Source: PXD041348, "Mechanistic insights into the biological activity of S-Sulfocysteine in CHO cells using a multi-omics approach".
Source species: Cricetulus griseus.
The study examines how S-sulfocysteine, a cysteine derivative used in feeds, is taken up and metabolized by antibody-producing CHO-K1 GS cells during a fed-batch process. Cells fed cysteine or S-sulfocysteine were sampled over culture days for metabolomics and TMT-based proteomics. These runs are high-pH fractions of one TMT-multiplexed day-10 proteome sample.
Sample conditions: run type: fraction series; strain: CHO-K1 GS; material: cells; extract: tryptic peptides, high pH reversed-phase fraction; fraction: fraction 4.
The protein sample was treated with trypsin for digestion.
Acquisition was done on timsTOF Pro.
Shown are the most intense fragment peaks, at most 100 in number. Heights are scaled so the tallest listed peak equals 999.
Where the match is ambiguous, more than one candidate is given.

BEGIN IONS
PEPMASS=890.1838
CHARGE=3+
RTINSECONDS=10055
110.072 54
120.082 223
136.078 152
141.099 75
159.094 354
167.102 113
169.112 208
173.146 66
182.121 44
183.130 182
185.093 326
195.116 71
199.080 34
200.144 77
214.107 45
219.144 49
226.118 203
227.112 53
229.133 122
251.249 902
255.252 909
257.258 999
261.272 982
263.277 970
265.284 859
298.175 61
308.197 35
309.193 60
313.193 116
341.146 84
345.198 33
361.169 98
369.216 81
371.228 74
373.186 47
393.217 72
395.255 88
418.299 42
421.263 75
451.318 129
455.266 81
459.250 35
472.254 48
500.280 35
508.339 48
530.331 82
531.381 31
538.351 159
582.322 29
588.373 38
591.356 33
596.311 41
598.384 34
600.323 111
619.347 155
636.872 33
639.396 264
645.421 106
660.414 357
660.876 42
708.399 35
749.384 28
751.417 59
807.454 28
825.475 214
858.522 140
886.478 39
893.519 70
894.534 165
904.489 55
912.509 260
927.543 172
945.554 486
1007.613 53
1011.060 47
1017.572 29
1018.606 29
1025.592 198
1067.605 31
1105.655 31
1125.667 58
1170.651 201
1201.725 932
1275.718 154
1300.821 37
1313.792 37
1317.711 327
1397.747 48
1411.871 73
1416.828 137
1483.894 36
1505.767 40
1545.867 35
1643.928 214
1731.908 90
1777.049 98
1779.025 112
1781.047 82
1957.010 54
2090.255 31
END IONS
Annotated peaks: 451.318 -> y(1) +K[TMTpro], 538.351 -> y(2) +S, 639.396 -> y(3) +T, 825.475 -> y(4) +W, 912.509 -> y(5) +S, 1025.592 -> y(6) +L, 418.299 -> b(1) +[TMTpro]-L, 531.381 -> b(2) +I, 858.522 -> b(5) +EPT, 945.554 -> b(6) +S, 1643.928 -> b(12), 927.543 -> b(6)-H2O, 373.186 -> PQF internal, 472.254 -> PQFV internal, 120.082 -> immonium F, 159.094 -> immonium W
Peptide: [TMTpro]-LIEPTSPQFVQVLSWTSK[TMTpro] [0.99]
Formula: C112[13C]14H200N24[15N]4O34
Theoretical neutral mass: 2667.5133 Da
Precursor error: +6.1 ppm
Intensity explained: 19%
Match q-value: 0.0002
Measured neutral mass: 2667.530 Da
Order taken from the database: E3-T5, P7-V12